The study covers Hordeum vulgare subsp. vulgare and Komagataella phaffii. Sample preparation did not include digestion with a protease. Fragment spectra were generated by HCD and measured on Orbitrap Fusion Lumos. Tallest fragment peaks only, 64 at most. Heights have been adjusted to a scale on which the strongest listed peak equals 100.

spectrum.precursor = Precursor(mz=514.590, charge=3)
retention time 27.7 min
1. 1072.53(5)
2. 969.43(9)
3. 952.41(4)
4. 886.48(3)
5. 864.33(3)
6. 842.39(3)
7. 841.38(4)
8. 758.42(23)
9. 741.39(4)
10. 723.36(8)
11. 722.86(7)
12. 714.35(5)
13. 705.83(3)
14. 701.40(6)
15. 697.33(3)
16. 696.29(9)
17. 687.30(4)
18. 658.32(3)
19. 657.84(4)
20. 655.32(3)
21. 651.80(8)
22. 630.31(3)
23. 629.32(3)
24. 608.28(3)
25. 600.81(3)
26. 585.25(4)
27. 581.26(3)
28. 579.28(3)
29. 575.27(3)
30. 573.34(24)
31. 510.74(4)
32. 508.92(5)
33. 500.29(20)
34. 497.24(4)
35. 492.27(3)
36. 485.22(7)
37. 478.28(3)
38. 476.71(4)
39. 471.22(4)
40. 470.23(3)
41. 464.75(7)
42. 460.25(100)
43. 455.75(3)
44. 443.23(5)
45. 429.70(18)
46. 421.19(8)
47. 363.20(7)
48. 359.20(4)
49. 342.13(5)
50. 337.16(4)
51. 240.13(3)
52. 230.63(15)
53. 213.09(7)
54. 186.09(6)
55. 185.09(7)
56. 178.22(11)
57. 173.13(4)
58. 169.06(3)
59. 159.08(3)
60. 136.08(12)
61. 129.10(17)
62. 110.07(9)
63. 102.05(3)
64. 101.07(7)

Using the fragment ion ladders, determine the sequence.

The neutral mass of the precursor (m/z 514.590, 3+) is 1540.748 Da.

y ions in order from the C-terminus, measured from water plus a proton (19.018):
y 363.20: +344.18 = a gap (residues unknown)
y 460.25: +97.05 = P
y 573.34: +113.09 = L/I
y 701.40: +128.06 = Q
y 758.42: +57.02 = G
y 886.48: +128.06 = Q
y 1072.53: +186.05 = possibly A + D, or E + G
MH+ - last y ion: 469.23 = a gap (residues unknown)

b-ion series, N-terminus onward, starting at 1.007 (a proton):
b2 213.09: +212.08 = possibly D + P
b3 342.13: +129.04 = E
b4 470.23: +128.10 = K
b5 585.25: +115.02 = D
b 841.38: +256.13 = possibly Q + Q
b 969.43: +128.05 = Q

Across the two ladders, b 585.25 to the complement of y 886.48: 71.03 = A

These steps get as far as {212.08}EKDAQGQLP{344.18}, leaving the gaps open. Any L could be I.

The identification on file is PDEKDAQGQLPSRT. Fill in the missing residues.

212.08 Da is PD, whose residues add up to 212.080.
344.18 Da is SRT, whose residues add up to 344.181.
Total: 1540.748 Da calculated, 1540.748 Da from the precursor.

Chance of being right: 99%
Peak assignments: 101.07 is imm. Q, 102.05 is y(1)-H2O, 185.09 is a(2), 186.09 is int QG, 213.09 is b(2), 230.63 is y(4)++, 342.13 is b(3), 363.20 is y(3), 421.19 is b(8)++, 443.23 is y(4)-NH3, 460.25 is y(4), 470.23 is b(4), 476.71 is b(9)-NH3++, 485.22 is b(9)++, 508.92 is parent-NH3+++, 573.34 is y(5), 585.25 is b(5), 701.40 is y(6), 714.35 is y(13)-NH3++, 722.86 is y(13)++, 723.36 is y(13)++ isotope, 741.39 is y(7)-NH3, 758.42 is y(7), 841.38 is b(8), 886.48 is y(8), 952.41 is b(9)-NH3, 969.43 is b(9), 1072.53 is y(10)